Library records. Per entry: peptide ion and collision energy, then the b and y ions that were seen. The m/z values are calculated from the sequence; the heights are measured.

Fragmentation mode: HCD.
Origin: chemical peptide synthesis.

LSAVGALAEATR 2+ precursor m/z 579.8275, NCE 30
(175.119,7) [y1]
(201.123,11) [b2]
(272.160,14) [b3]
(276.167,2) [y2]
(347.204,5) [y3]
(371.229,6) [b4]
(428.250,1) [b5]
(444.251,2) [y9++]
(476.246,8) [y4]
(499.287,3) [b6]
(547.283,26) [y5]
(660.367,28) [y6]
(731.405,17) [y7]
(788.426,100) [y8]
(887.495,23) [y9]
(958.532,15) [y10]
(1045.564,10) [y11]

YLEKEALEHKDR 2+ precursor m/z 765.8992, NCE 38
(175.119,68) [y1]
(277.155,53) [b2]
(290.146,18) [y2]
(399.217,2) [y6++]
(406.197,11) [b3]
(418.241,22) [y3]
(434.735,7) [y7++]
(499.257,9) [y8++]
(534.292,4) [b4]
(555.300,76) [y4]
(563.304,27) [y9++]
(627.826,13) [y10++]
(663.335,13) [b5]
(684.342,52) [y5]
(734.372,5) [b6]
(797.426,42) [y6]
(847.456,1) [b7]
(868.464,95) [y7]
(997.506,100) [y8]
(1125.601,45) [y9]
(1254.644,45) [y10]
(1356.679,1) [b11]
(1367.728,4) [y11]

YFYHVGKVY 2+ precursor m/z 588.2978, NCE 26
(182.081,77) [y1]
(281.150,32) [y2]
(311.139,54) [b2]
(351.700,11) [y6++]
(409.245,6) [y3]
(433.232,57) [y7++]
(448.227,29) [b7++]
(466.266,33) [y4]
(474.202,9) [b3]
(497.761,100) [b8++]
(506.766,32) [y8++]
(565.334,27) [y5]
(611.261,25) [b4]
(710.330,39) [b5]
(767.351,11) [b6]
(865.457,55) [y7]
(895.446,49) [b7]
(994.515,27) [b8]
(1012.525,11) [y8]

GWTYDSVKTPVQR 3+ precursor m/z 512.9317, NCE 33
(175.119,13) [y1]
(244.108,45) [b2]
(250.153,8) [y4++]
(300.677,3) [y5++]
(303.178,4) [y2]
(345.156,3) [b3]
(364.724,5) [y6++]
(402.246,3) [y3]
(414.259,2) [y7++]
(457.775,15) [y8++]
(499.299,49) [y4]
(515.288,26) [y9++]
(596.820,32) [y10++]
(600.346,41) [y5]
(647.344,100) [y11++]
(728.441,38) [y6]
(827.510,7) [y7]
(914.542,9) [y8]
(1029.569,12) [y9]

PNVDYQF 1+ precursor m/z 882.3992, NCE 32
(212.103,100) [b2]
(294.145,9) [y2]
(311.171,41) [b3]
(426.198,78) [b4]
(572.235,4) [y4]
(589.262,21) [b5]
(671.304,2) [y5]
(717.320,8) [b6]

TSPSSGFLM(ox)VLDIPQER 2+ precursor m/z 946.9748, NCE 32
(175.119,11) [y1]
(189.087,2) [b2]
(304.162,2) [y2]
(373.172,1) [b4]
(432.220,2) [y3]
(529.273,100) [y4]
(642.357,52) [y5]
(664.294,4) [b7]
(717.376,2) [y12++]
(757.384,30) [y6]
(777.378,4) [b8]
(852.935,89) [y15++]
(870.468,34) [y7]
(896.451,2) [y16++]
(924.413,2) [b9]
(969.536,27) [y8]
(1023.482,2) [b10]
(1116.572,22) [y9]
(1229.656,19) [y10]
(1251.593,3) [b12]
(1376.724,5) [y11]
(1433.746,8) [y12]
(1520.778,2) [y13]

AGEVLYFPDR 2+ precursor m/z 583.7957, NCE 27
(129.066,15) [b2]
(175.119,9) [y1]
(258.108,71) [b3]
(290.146,1) [y2]
(349.169,1) [y5++]
(357.177,40) [b4]
(387.199,33) [y3]
(405.711,2) [y6++]
(455.245,2) [y7++]
(470.261,17) [b5]
(534.267,58) [y4]
(633.324,5) [b6]
(697.330,100) [y5]
(780.393,1) [b7]
(810.414,70) [y6]
(909.483,16) [y7]
(1038.526,1) [y8]

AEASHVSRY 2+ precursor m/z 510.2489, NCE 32
(182.081,21) [y1]
(201.087,92) [b2]
(272.124,19) [b3]
(331.174,71) [y5++]
(338.182,80) [y2]
(374.690,48) [y6++]
(410.209,64) [y7++]
(425.214,60) [y3]
(474.730,24) [y8++]
(496.215,22) [b5]
(524.283,100) [y4]
(661.342,64) [y5]
(748.374,51) [y6]
(819.411,84) [y7]

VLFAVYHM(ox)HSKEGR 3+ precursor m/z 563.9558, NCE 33
(175.119,6) [y1]
(213.160,41) [b2]
(232.140,20) [y2]
(357.188,1) [y6++]
(360.228,8) [b3]
(361.183,6) [y3]
(430.706,6) [y7++]
(431.265,5) [b4]
(489.278,5) [y4]
(499.235,29) [y8++]
(576.310,13) [y5]
(580.767,42) [y9++]
(630.301,36) [y10++]
(665.342,1) [b11++]
(665.820,52) [y11++]
(713.369,25) [y6]
(739.354,100) [y12++]
(795.896,16) [y13++]
(860.404,11) [y7]
(997.463,7) [y8]
(1160.527,4) [y9]

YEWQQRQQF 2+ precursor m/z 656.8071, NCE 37
(166.086,34) [y1]
(293.113,44) [b2]
(578.305,31) [y4]
(706.363,54) [y5]
(834.422,74) [y6]
(891.411,15) [b6]
(1020.501,100) [y7]
(1149.544,18) [y8]

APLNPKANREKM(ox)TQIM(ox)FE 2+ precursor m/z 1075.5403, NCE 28
(169.097,18) [b2]
(282.181,9) [b3]
(396.224,55) [b4]
(442.164,27) [y3]
(555.248,18) [y4]
(621.372,9) [b6]
(798.420,45) [b14++]
(854.962,100) [b15++]
(877.932,45) [y14++]
(928.479,73) [b16++]
(934.953,27) [y15++]
(1002.014,55) [b17++]
(1040.022,18) [y17++]
(1091.596,9) [b10]
(1219.691,18) [b11]
(1754.856,9) [y14]